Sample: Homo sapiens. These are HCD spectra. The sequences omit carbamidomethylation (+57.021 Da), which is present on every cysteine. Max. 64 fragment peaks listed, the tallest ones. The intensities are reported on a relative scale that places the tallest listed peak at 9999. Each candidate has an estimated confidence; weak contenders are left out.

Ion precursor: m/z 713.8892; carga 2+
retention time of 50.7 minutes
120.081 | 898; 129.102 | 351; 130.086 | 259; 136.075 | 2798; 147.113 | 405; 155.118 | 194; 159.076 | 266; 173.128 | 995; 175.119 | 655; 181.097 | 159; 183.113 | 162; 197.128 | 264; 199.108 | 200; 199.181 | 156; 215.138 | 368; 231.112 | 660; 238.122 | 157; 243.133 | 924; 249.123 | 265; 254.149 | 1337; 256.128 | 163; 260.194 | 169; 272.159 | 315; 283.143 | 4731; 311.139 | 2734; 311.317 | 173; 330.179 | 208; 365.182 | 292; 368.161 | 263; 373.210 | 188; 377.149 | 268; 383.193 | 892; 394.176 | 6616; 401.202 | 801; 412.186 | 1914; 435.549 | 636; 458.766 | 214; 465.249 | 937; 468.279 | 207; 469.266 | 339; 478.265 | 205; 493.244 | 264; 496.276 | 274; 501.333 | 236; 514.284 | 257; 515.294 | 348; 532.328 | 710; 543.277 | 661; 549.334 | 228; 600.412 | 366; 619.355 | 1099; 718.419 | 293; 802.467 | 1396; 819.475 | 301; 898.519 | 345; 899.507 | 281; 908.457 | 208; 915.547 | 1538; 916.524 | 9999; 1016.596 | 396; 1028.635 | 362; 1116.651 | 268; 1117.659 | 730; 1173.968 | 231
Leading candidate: YFTVPTVSPFLR (high, 99%)
PTMs: none
Molecular formula: C70H103N15O17
Monoisotopic mass: 1425.7656 Da
Precursor mass error: -1.3 ppm
Intensity explained: 66%
Cleavages seen: 8 of 11
Protein match: Ectonucleoside triphosphate diphosphohydrolase 7 (ENTPD7, Q9NQZ7)
Residues: 15-26
Observed mass: 1425.764 Da
Annotation: 120.081 immonium F | 136.075 immonium Y | 175.119 y1 | 181.097 int(PT-18) | 197.128 int(VP) | 199.108 int(PT) | 231.112 int(FT-18) | 249.123 int(FT) | 283.143 a2 | 311.139 b2 | 394.176 b3-18 | 412.186 b3 | 458.766 y8^2+ | 493.244 b4-18 | 515.294 y4-17 | 532.328 y4 | 619.355 y5 | 718.419 y6 | 819.475 y7 | 898.519 y8-18 | 899.507 y8-17 | 916.524 y8 | 1116.651 y10